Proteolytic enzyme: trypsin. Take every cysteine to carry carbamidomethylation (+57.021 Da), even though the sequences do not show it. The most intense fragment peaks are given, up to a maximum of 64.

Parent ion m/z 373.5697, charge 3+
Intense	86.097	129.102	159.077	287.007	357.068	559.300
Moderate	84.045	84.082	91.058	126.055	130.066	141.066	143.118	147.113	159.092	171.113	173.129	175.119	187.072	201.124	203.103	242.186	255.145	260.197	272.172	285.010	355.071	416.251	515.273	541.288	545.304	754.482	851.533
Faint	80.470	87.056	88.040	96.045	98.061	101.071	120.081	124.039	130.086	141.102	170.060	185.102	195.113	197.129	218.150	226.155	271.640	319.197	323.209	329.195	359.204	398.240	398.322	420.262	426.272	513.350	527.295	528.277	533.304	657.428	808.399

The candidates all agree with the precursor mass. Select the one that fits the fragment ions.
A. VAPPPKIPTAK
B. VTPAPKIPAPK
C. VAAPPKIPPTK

VAPPPKIPTAK (A).

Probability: 99%
Ions assigned: y(1)+ (147.113) | y(2)+ (218.150) | y(3)+ (319.197) | y(4)+ (416.251) | y(6)+ (657.428) | y(7)+ (754.482) | y(8)+ (851.533) | y(8)++ (426.272) | b(2)+ (171.113) | y(1)-H2O+ (129.102) | y(1)-NH3+ (130.086) | y(2)-NH3+ (201.124) | y(4)-H2O+ (398.240) | a(2)+ (143.118) | int. PPK (323.209) | int. PPPK (420.262) | K-NH3 immonium (84.082) | L/I immonium (86.097)